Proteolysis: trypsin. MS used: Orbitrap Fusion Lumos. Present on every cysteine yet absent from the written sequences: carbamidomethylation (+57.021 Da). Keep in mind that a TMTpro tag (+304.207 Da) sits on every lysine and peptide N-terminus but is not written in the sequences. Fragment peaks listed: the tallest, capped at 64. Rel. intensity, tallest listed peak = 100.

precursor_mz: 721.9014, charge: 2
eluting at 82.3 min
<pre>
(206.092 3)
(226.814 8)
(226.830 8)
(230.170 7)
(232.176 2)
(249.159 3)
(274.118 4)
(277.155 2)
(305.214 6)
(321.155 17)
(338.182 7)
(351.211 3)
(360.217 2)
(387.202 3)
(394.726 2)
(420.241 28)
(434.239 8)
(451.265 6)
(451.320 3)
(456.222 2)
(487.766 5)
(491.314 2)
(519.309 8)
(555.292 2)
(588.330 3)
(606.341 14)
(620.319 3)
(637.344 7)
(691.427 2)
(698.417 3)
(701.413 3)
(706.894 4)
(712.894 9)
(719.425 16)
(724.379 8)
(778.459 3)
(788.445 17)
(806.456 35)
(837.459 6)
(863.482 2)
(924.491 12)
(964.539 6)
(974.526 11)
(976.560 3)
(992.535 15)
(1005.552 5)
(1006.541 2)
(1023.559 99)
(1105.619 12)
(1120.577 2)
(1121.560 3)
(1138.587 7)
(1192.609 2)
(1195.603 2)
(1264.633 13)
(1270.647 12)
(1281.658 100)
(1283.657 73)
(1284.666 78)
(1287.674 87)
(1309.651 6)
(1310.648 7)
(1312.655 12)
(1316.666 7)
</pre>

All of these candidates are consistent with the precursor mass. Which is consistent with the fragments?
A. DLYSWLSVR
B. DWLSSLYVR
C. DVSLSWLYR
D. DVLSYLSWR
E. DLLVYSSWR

It's C: DVSLSWLYR. Matched ions (b and y): 2 for A, 3 for B, 14 for C, 6 for D and 2 for E.

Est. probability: 99%
Peaks accounted for: 338.182 = y2 | 451.265 = y3 | 637.344 = y4 | 724.379 = y5 | 837.459 = y6 | 924.491 = y7 | 1023.559 = y8 | 420.241 = b1 | 519.309 = b2 | 606.341 = b3 | 719.425 = b4 | 806.456 = b5 | 992.535 = b6 | 1105.619 = b7 | 321.155 = y2-NH3 | 434.239 = y3-NH3 | 620.319 = y4-NH3 | 1005.552 = y8-H2O | 1006.541 = y8-NH3 | 588.330 = b3-H2O | 701.413 = b4-H2O | 788.445 = b5-H2O | 974.526 = b6-H2O | 491.314 = a2 | 691.427 = a4 | 778.459 = a5 | 964.539 = a6 | 712.894 = p-H2O(2+) | 249.159 = internal LY-CO | 274.118 = internal SW | 277.155 = internal LY | 387.202 = internal LSW | 305.214 = intact tag